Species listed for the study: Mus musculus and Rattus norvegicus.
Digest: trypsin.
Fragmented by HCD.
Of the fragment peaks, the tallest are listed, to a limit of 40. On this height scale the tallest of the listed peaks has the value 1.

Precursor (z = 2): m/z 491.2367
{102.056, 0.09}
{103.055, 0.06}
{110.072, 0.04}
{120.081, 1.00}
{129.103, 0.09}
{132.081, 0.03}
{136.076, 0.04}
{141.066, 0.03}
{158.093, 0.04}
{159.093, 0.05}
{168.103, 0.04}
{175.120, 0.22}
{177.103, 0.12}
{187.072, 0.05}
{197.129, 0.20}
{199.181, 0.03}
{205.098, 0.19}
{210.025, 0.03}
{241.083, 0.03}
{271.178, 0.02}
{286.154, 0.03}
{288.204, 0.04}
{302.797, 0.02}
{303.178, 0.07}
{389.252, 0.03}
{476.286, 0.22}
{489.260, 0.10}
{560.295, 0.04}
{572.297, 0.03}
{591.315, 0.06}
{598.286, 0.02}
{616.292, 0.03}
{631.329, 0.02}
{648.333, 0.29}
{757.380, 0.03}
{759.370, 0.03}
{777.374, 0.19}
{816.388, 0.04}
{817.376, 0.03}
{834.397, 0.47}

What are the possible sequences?
1. FGEGDSTIR [99%]

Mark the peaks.
E immonium 102.056, F immonium 120.081, y1-17 158.093, y1 175.120, a2 177.103, int GE 187.072, b2 205.098, y2-17 271.178, y2 288.204, y3 389.252, y4 476.286, y5 591.315, y6 648.333, y7-18 759.370, y7 777.374, y8-18 816.388, y8-17 817.376, y8 834.397